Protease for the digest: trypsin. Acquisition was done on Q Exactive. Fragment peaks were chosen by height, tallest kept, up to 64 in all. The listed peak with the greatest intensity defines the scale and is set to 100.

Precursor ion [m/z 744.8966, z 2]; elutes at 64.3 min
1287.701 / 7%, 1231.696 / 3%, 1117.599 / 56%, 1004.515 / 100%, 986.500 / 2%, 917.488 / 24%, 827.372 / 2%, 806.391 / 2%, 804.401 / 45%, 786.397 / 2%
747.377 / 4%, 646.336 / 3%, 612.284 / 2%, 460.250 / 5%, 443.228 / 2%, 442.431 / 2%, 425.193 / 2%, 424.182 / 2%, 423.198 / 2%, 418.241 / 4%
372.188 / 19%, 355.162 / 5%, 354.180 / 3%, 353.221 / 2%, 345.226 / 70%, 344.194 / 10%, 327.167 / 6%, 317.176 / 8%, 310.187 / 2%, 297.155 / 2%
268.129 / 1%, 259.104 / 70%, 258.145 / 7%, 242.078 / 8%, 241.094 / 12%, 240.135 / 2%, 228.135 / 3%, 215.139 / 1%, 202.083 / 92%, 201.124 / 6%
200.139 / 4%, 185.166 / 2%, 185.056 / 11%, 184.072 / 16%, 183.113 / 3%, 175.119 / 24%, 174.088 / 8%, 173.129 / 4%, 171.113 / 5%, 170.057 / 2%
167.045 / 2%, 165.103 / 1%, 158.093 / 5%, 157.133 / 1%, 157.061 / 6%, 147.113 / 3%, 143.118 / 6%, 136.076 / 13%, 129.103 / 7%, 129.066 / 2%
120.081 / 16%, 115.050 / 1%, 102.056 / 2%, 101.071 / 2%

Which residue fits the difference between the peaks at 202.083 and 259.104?
Delta = 57.021; match: glycine (G) (residue mass 57.021).

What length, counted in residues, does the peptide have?
Residues: 14.

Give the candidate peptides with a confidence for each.
1) NSGLISLGTWDGIR, 0.99

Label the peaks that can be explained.
y9 = 1004.515 | b2 = 202.083 | y3 = 345.226 | b3 = 259.104 | y10 = 1117.599 | y7 = 804.401 | y1 = 175.119 | y8 = 917.488 | b4 = 372.188 | b2-H2O = 184.072 | b3-H2O = 241.094 | b2-NH3 = 185.056 | a4 = 344.194 | a2 = 174.088 | b3-NH3 = 242.078 | y12 = 1287.701 | internal SGL = 258.145 | internal IS = 201.124 | internal GL-CO = 143.118 | y1-NH3 = 158.093 | internal GL = 171.113 | b4-NH3 = 355.162 | y4 = 460.250 | internal IS-CO = 173.129 | y6 = 747.377 | b4-H2O = 354.180 | y5 = 646.336 | internal IS-H2O = 183.113 | y9-H2O = 986.500 | internal SGL-H2O = 240.135 | y4-NH3 = 443.228 | y7-H2O = 786.397

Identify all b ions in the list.
b2, b3 and b4.

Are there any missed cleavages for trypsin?
The peptide contains none.

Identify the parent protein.
peptidylprolyl isomerase (FUT82_09410, A0AAE6ITX9, Treponema phagedenis), residues 39 to 52; it is shared, with other genes numbering 1.